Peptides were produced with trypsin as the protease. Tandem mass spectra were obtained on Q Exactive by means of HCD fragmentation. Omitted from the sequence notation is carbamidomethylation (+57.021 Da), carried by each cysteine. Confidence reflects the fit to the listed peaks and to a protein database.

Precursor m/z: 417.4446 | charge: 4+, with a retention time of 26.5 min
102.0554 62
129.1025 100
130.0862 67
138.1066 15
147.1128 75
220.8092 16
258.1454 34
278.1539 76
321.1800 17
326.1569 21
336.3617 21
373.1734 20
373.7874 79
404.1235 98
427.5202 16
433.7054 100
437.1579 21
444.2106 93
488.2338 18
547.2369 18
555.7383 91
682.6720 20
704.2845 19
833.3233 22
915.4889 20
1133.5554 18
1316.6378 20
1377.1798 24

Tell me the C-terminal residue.
Lysine, K.

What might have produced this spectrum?
1. KEDALEDTRDSEMK (0.99)

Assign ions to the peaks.
102.0554 [imm. E]; 129.1025 [y1-H2O]; 130.0862 [y1-NH3]; 147.1128 [y1]; 258.1454 [b2]; 278.1539 [y2]; 373.1734 [b3]; 433.7054 [y7 2+]; 444.2106 [b4]; 555.7383 [y9 2+]

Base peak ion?
m/z 433.7054 represents y7 2+, namely the last 7 residues (TRDSEMK), charge 2+.

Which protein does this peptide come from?
Clusterin (Clu, Q06890, Mus musculus), residues 80 to 93.